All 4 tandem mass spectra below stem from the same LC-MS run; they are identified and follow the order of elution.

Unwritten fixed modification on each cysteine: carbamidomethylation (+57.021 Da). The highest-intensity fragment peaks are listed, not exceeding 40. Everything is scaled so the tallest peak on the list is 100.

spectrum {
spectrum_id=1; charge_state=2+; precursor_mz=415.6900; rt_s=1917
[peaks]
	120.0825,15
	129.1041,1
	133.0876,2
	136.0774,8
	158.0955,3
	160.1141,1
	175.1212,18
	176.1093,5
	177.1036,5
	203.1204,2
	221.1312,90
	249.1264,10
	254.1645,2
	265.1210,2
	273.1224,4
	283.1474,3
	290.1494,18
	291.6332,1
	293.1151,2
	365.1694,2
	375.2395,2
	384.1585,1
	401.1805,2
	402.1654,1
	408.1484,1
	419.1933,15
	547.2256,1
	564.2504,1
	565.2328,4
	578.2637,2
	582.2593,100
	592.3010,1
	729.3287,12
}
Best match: TFYEDR
Confidence: very high
Bonds covered: 5 of 5
Order not shown by the fragments: none
Annotation:
mz,ion
120.0825,imm F
136.0774,imm Y
158.0955,y1-NH3
175.1212,y1
221.1312,a2
249.1264,b2
265.1210,internal-YE-CO
273.1224,y2-NH3
290.1494,y2
291.6332,y4^2+
293.1151,internal-YE
365.1694,y5^2+
401.1805,y3-H2O
402.1654,y3-NH3
408.1484,internal-YED
419.1933,y3
564.2504,y4-H2O
565.2328,y4-NH3
582.2593,y4
729.3287,y5

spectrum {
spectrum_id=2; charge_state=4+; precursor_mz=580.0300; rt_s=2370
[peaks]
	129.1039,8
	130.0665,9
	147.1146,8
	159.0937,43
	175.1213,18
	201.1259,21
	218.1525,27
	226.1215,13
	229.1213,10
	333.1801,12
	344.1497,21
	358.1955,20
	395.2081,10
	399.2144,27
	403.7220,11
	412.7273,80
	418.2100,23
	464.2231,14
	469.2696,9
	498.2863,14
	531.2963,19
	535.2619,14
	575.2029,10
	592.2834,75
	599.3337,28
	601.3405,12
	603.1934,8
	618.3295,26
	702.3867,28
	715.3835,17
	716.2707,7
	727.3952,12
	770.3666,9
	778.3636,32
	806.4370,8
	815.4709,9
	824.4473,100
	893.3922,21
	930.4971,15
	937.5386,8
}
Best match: MGLSDSIRSCCLIPQTVSHR
Confidence: high
Bonds covered: 7 of 19
From protein: Gamma-crystallin C (CRYGC, P07315)
Location: 70-89
Order not shown by the fragments: M1-L12, S18-H19
Annotation:
mz,ion
175.1213,y1
399.2144,y3
403.7220,y7-H2O^2+
412.7273,y7^2+
469.2696,y8^2+
498.2863,y4
599.3337,y5
727.3952,y6
806.4370,y7-H2O
824.4473,y7
937.5386,y8

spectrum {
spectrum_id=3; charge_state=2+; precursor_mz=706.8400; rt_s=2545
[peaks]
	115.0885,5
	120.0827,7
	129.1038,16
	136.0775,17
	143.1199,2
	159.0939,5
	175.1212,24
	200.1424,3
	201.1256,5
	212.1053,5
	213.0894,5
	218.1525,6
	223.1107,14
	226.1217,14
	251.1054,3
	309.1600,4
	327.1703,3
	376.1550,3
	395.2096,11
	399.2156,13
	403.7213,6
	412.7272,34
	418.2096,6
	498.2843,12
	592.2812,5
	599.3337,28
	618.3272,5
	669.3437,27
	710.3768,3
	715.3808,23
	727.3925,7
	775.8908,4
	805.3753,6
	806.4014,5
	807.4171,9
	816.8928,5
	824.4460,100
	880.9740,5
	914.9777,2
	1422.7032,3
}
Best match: [+42.0106]-CCLIPQTVSHR
Confidence: very high
Bonds covered: 6 of 10
From protein: Gamma-crystallin C (CRYGC, P07315)
Location: 79-89
Order not shown by the fragments: C1-I4, S9-H10
Annotation:
mz,ion
175.1212,y1
201.1256,internal-TV
226.1217,internal-PQ
309.1600,internal-PQT-H2O
327.1703,internal-PQT
399.2156,y3
403.7213,y7-H2O^2+
412.7272,y7^2+
498.2843,y4
599.3337,y5
727.3925,y6
807.4171,y7-NH3
824.4460,y7

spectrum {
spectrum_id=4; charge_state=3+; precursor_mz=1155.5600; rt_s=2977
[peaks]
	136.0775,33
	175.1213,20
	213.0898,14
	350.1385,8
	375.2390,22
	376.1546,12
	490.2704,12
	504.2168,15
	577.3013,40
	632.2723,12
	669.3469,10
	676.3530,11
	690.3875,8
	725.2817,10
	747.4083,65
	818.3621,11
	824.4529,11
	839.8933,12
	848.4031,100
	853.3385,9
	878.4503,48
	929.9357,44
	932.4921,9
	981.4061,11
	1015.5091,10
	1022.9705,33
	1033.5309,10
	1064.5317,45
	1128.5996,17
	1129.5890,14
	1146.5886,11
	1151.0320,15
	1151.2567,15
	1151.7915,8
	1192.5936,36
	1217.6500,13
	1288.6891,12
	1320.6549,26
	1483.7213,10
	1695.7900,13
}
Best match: NYQGQQYLLRRGEYPDYQQWMGLSDSIR
Confidence: very high
Bonds covered: 14 of 27
From protein: Gamma-crystallin C (CRYGC, P07315)
Location: 50-77
Order not shown by the fragments: N1-R11, G12-E13, P15-D16, S26-I27
Annotation:
mz,ion
136.0775,imm Y
175.1213,y1
213.0898,internal-PD
350.1385,internal-GEY
375.2390,y3
376.1546,internal-YPD
490.2704,y4
504.2168,internal-PDYQ
577.3013,y5
632.2723,internal-PDYQQ
690.3875,y6
747.4083,y7
818.3621,internal-PDYQQW
839.8933,y14-NH3^2+
848.4031,y14^2+
878.4503,y8
929.9357,y15^2+
1022.9705,y17^2+
1064.5317,y9
1192.5936,y10
1320.6549,y11
1483.7213,y12
1695.7900,y14

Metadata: The sample is from Homo sapiens. Fragmentation = HCD.